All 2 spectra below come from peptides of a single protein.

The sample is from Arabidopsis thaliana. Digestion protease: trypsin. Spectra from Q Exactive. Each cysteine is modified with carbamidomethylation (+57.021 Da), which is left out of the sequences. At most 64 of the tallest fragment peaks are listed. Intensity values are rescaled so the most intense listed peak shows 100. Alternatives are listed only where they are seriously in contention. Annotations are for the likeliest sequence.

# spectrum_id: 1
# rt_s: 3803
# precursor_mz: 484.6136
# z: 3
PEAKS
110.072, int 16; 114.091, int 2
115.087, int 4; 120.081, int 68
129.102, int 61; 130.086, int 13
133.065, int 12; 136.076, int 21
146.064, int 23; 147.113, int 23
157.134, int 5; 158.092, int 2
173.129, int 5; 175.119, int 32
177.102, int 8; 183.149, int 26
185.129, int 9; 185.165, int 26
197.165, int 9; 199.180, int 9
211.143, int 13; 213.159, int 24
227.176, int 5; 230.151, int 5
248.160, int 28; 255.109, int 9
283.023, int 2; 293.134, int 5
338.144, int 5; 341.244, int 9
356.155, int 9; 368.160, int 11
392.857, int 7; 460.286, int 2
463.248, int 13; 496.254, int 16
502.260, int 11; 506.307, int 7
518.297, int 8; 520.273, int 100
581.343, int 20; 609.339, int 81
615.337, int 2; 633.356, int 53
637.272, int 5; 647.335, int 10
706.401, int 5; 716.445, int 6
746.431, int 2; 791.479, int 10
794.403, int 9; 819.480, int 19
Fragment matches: y1 +K at 147.113 | y2 +T at 248.160 | y5 +GGT at 463.248 | y6 +G at 520.273 | y7 +I at 633.356 | y8 +L at 746.431 | b4 at 496.254 | b5 +L at 609.339 | b6 +P at 706.401 | b7 +L at 819.480 | y1-H2O at 129.102 | y1-NH3 at 130.086 | y2-H2O at 230.151 | y6-H2O at 502.260 | y7-H2O at 615.337 | a5 at 581.343 | a7 at 791.479 | LP-CO internal at 183.149 | LI-CO internal at 199.180 | LP internal at 211.143 | LI internal at 227.176 | YGF internal at 368.160 | imm. F at 120.081 | imm. Y at 136.076
Best match: KYGFLPLIGGGTTK (99%)

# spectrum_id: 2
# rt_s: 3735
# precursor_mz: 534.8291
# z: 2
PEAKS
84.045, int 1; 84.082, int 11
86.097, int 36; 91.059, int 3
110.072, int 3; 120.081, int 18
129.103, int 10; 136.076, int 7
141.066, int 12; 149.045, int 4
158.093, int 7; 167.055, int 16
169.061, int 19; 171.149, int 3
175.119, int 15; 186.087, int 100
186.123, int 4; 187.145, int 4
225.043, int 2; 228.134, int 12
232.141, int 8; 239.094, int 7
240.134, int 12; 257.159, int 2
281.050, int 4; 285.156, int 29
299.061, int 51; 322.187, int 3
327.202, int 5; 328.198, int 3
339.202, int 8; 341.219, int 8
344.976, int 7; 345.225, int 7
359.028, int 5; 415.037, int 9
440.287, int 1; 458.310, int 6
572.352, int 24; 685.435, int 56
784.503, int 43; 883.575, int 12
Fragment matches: y1 +R at 175.119 | y2 +G at 232.141 | y3 +I at 345.225 | y4 +L at 458.310 | y5 +N at 572.352 | y6 +I at 685.435 | y7 +V at 784.503 | y8 +V at 883.575 | b2 +AN at 186.087 | b3 +V at 285.156 | y3-NH3 at 328.198 | b2-NH3 at 169.061 | a2 at 158.093 | a3 at 257.159 | IN internal at 228.134 | VIN internal at 327.202 | INL internal at 341.219 | VINL internal at 440.287 | imm. L/I at 86.097
Best match: ANVVINLIGR (99%)

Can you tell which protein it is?
NADH dehydrogenase [ubiquinone] 1 alpha subcomplex subunit 9, mitochondrial (At2g20360, Q9SK66).

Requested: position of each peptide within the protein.
ANVVINLIGR (138-147), KYGFLPLIGGGTTK (239-252).

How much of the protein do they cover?
6% coverage, from 24 of 402 residues.